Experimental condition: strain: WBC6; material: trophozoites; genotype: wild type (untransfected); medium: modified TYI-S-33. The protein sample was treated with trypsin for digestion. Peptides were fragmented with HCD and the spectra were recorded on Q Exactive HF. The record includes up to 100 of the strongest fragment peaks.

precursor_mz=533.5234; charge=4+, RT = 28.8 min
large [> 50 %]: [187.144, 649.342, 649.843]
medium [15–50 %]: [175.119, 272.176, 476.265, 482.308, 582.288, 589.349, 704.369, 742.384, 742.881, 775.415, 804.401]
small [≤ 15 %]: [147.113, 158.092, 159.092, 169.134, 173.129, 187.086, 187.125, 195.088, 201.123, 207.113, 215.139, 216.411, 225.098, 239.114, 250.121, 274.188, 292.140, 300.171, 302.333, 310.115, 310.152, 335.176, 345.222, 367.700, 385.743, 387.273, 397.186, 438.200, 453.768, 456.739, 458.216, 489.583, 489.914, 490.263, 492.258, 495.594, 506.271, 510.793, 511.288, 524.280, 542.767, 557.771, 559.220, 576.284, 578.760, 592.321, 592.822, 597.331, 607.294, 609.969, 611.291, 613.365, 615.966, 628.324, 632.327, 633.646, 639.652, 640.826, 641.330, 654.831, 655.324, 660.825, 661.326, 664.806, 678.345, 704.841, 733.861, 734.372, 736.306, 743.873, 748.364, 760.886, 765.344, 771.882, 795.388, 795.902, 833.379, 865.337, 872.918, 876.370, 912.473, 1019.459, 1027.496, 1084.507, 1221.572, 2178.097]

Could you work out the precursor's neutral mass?
First m/z − 1.00728, then × 4: 2130.064 Da.

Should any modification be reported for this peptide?
None.

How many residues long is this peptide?
20 residues.

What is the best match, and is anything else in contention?
TIATHSLSVHGDHADIMAVR (99%)

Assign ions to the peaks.
158.092 [y1-NH3], 173.129 [internal SL-CO], 175.119 [y1], 187.144 [a2], 195.088 [internal HG], 201.123 [internal SL], 215.139 [b2], 225.098 [internal HS], 239.114 [internal TH], 274.188 [y2], 292.140 [internal ATH-H2O], 310.115 [internal HGD], 310.152 [internal ATH], 345.222 [y3], 456.739 [y8^2+], 476.265 [y4], 506.271 [b5-H2O], 524.280 [b5], 542.767 [y10^2+], 582.288 [y16^3+], 589.349 [y5], 611.291 [y11^2+], 615.966 [y17^3+], 639.652 [y18^3+], 660.825 [y12^2+], 661.326 [y12^2+ iso1], 704.369 [y6], 760.886 [y14^2+], 775.415 [y7], 795.388 [y15-H2O^2+], 804.401 [y15^2+], 872.918 [y16^2+], 912.473 [y8], 1027.496 [y9], 1084.507 [y10], 1221.572 [y11]

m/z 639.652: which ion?
Ion y18^3+ is the peak at m/z 639.652: the last 18 residues (ATHSLSVHGDHADIMAVR), charge 3+.

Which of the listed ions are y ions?
y1, y2, y3, y4, y5, y6, y7, y8, y9, y10, y11, y12, y14, y15, y16, y17 and y18.

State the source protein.
Pyruvate dehydrogenase (Ferredoxin/flavodoxin-dependent) (QR46_1014, A0A132NY12), residues 115 to 134.